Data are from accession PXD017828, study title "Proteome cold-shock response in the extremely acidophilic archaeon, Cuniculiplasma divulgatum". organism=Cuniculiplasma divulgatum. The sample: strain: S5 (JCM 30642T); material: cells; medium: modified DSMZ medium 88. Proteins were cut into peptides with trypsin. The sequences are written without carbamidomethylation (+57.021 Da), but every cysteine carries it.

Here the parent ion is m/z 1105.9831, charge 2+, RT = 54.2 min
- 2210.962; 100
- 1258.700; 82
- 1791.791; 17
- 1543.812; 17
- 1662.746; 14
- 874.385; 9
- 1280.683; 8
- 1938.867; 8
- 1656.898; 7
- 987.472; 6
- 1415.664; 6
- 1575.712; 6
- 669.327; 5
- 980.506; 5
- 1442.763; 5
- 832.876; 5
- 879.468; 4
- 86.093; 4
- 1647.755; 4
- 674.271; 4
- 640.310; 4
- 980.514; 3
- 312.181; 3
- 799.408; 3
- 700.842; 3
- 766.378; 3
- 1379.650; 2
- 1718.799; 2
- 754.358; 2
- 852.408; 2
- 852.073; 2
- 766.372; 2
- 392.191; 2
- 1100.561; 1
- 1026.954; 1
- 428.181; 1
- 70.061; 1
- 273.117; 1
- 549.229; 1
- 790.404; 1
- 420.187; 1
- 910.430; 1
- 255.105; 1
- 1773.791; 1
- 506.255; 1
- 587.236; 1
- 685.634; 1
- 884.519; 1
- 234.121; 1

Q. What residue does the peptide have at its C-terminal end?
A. The residue is arginine (R).

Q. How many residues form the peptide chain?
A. It has 20 residues.

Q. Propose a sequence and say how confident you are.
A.
#1 GTNFESGDDSTIISLSCDHR | 0.99

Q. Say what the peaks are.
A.
m/z 255.105: b3-H2O
m/z 273.117: b3
m/z 312.181: y2
m/z 420.187: b4
m/z 549.229: b5
m/z 587.236: y4
m/z 674.271: y5
m/z 874.385: y7
m/z 987.472: y8
m/z 1026.954: y18²⁺
m/z 1100.561: y9
m/z 1575.712: y14
m/z 1662.746: y15
m/z 1773.791: y16-H2O
m/z 1791.791: y16
m/z 1938.867: y17
m/z 2210.962: precursor